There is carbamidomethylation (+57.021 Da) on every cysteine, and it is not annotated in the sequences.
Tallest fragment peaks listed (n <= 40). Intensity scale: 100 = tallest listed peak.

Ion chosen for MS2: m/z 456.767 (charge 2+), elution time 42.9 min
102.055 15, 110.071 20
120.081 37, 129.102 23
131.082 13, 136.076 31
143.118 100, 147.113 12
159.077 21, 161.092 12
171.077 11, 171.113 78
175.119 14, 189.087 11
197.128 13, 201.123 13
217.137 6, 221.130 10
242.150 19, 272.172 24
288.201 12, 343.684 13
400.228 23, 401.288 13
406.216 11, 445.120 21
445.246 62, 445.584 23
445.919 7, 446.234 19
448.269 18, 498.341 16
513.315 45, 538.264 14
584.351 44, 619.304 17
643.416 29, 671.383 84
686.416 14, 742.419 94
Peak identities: 143.118 [a2]; 742.419 [y7]; 671.383 [y6]; 171.113 [b2]; 513.315 [y4]; 584.351 [y5]; 272.172 [y2]; 400.228 [y3]; 159.077 [int AS]; 242.150 [b3]; 175.119 [y1]; 131.082 [int AS-CO]
Candidates:
* GLASALQPR, probability 99%
Modifications: none
Calculated mass: 911.5189 Da
Explained intensity: 53%
Bonds covered: 7 of 8
Protein match: Mucin-4 (MUC4, Q99102)
Measured neutral mass: 911.519 Da
Residues whose order the peaks leave open: G1-L2

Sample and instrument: The sample was prepared from Homo sapiens. The sample: material: tracheal aspirate; clinical group: intubated premature infant with lung injury. The protein sample was treated with trypsin for digestion. The instrument in this experiment was Q Exactive; ions were fragmented by HCD.